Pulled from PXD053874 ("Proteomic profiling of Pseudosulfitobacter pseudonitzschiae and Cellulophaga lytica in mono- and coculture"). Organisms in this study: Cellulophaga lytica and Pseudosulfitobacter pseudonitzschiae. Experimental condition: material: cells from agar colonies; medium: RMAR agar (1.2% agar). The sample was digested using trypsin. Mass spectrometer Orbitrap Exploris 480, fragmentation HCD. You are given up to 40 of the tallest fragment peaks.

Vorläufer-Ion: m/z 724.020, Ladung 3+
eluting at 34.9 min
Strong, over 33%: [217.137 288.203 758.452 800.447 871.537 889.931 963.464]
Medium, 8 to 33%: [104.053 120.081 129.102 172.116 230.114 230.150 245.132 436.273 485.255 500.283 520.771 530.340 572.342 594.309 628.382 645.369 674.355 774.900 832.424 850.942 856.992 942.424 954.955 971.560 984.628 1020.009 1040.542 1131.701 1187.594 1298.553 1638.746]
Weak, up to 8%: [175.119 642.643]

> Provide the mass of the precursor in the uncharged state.
With 1.00728 as the proton mass, (m/z − 1.00728) × 3 = 2169.038 Da.

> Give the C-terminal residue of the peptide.
R, that is, arginine.

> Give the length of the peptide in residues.
The peptide is 18 residues long.

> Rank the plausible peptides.
MLFDDAMRLYGNDKPDIR, 99%

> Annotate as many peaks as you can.
175.119 is y1, 288.203 is y2, 500.283 is y4, 628.382 is y5, 774.900 is y13^2, 832.424 is y14^2, 889.931 is y15^2, 963.464 is y16^2, 642.643 is y16^3, 1020.009 is y17^2, 245.132 is b2, 954.955 is y16-NH3^2, 217.137 is a2, 104.053 is imm M, 120.081 is imm F
Apparently also in the isolation window: TQTKIPGQDAFIILDNIRK [z=3] - 230.114 is b2, 530.340 is y4, 572.342 is b5, 645.369 is y5, 758.452 is y6, 871.537 is y7, 984.628 is y8, 1040.542 is b10